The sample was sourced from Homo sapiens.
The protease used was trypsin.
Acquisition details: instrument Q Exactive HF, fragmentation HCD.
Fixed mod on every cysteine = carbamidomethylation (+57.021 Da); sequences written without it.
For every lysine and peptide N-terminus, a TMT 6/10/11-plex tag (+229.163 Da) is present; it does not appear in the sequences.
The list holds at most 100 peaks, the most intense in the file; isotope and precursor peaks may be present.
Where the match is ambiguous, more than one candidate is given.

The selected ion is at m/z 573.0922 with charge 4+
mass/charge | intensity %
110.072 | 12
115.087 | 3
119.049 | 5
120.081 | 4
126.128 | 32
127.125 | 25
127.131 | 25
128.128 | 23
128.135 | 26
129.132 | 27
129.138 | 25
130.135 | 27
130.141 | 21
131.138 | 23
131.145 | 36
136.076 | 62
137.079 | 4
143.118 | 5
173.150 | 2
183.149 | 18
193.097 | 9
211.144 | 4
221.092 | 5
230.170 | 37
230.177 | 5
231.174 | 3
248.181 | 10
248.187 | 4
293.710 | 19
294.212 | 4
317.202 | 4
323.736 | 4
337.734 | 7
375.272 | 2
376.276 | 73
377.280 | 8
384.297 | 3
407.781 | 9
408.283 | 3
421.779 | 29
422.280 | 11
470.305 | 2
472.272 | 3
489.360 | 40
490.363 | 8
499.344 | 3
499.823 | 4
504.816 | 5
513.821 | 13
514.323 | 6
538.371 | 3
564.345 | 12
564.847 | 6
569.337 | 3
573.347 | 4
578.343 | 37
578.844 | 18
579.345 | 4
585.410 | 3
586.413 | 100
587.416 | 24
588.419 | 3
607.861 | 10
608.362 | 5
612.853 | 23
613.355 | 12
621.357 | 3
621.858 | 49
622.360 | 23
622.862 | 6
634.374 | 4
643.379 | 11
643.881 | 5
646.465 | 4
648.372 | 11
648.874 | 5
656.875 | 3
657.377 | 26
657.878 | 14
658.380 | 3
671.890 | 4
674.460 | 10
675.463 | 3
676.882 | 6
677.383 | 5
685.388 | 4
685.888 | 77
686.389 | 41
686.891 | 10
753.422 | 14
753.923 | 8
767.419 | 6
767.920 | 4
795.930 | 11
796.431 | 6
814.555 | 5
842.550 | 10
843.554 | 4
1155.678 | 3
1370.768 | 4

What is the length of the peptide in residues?
Residue count: 16.

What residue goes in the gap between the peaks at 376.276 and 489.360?
A difference of 113.084 is observed; it matches leucine or isoleucine (L/I), residue mass 113.084.

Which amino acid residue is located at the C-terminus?
K, that is, lysine.

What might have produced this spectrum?
  SKPAPSESAGYGIPLK, 0.99

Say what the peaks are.
126.128: tag reporter, 127.125: tag reporter, 127.131: tag reporter, 128.128: tag reporter, 128.135: tag reporter, 129.132: tag reporter, 129.138: tag reporter, 130.135: tag reporter, 130.141: tag reporter, 131.138: tag reporter, 131.145: tag reporter, 136.076: imm. Y, 137.079: imm. Y+i, 183.149: internal IP-CO, 193.097: internal GY-CO, 211.144: internal IP, 221.092: internal GY, 230.170: intact tag, 231.174: intact tag+i, 293.710: y3^2, 294.212: y3^2+i, 317.202: b1, 337.734: b2^2, 376.276: y1, 377.280: y1+i, 421.779: b4^2, 422.280: b4^2+i, 470.305: b5^2, 489.360: y2, 490.363: y2+i, 504.816: b6-H2O^2, 513.821: b6^2, 514.323: b6^2+i, 569.337: b7-H2O^2, 578.343: b7^2, 578.844: b7^2+i, 579.345: b7^2+2i, 586.413: y3, 587.416: y3+i, 588.419: y3+2i, 612.853: b8-H2O^2, 613.355: b8-H2O^2+i, 621.858: b8^2, 622.360: b8^2+i, 622.862: b8^2+2i, 646.465: a2, 648.372: b9-H2O^2, 648.874: b9-H2O^2+i, 657.377: b9^2, 657.878: b9^2+i, 658.380: b9^2+2i, 674.460: b2, 675.463: b2+i, 676.882: b10-H2O^2, 677.383: b10-H2O^2+i, 685.888: b10^2, 686.389: b10^2+i, 686.891: b10^2+2i, 767.419: b11^2, 767.920: b11^2+i, 795.930: b12^2, 796.431: b12^2+i, 814.555: a4, 842.550: b4, 843.554: b4+i, 1155.678: b7, 1370.768: b10

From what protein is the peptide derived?
Receptor expression-enhancing protein 3 (REEP3, Q6NUK4), residues 180 to 195.